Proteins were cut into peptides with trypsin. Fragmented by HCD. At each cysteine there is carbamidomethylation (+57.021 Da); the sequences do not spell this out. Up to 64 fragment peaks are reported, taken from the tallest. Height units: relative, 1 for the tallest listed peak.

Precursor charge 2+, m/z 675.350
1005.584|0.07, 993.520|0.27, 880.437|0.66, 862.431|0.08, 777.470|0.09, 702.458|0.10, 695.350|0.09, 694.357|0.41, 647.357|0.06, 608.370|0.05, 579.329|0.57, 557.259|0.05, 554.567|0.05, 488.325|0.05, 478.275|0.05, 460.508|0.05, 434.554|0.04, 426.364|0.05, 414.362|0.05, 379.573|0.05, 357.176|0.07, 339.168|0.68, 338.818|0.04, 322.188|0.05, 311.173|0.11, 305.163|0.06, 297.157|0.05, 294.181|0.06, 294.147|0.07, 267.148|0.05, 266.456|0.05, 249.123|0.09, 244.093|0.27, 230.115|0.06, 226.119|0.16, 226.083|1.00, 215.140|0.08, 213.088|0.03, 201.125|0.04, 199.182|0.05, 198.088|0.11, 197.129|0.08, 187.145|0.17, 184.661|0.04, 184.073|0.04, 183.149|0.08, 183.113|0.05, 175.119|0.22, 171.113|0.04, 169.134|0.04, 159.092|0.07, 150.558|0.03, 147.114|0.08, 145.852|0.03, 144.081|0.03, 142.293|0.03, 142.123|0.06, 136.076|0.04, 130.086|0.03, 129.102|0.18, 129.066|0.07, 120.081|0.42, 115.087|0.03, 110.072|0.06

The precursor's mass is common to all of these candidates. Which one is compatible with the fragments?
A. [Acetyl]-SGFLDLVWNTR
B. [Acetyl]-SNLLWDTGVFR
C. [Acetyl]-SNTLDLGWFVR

Candidate B.

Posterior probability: 0.99
Peak labels: 175.12 y(1), 322.19 y(2), 478.28 y(4), 579.33 y(5), 694.36 y(6), 880.44 y(7), 993.52 y(8), 244.09 b(2), 357.18 b(3), 305.16 y(2)-NH3, 862.43 y(7)-H2O, 226.08 b(2)-H2O, 339.17 b(3)-H2O, 120.08 imm(F), 159.09 imm(W)